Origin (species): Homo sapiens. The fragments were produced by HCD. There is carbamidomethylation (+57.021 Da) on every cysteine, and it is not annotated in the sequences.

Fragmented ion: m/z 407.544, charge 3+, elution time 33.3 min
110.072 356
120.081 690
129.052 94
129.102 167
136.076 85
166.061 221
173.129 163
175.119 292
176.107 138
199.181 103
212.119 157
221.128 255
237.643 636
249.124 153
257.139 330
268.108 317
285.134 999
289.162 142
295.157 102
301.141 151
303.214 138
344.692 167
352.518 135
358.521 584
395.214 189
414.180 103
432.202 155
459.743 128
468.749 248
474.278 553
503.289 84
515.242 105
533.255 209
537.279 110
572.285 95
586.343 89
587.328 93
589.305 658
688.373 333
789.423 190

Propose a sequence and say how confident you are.
1. FHFTVDGNKR | 99%

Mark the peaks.
175.119 -> y1, 303.214 -> y2, 474.278 -> y4, 237.643 -> y4^2, 589.305 -> y5, 295.157 -> y5^2, 688.373 -> y6, 344.692 -> y6^2, 789.423 -> y7, 395.214 -> y7^2, 468.749 -> y8^2, 537.279 -> y9^2, 358.521 -> y9^3, 285.134 -> b2, 432.202 -> b3, 533.255 -> b4, 572.285 -> y5-NH3, 459.743 -> y8-H2O^2, 515.242 -> b4-H2O, 257.139 -> a2, 221.128 -> int(FT-CO), 249.124 -> int(FT), 110.072 -> Imm-H, 120.081 -> Imm-F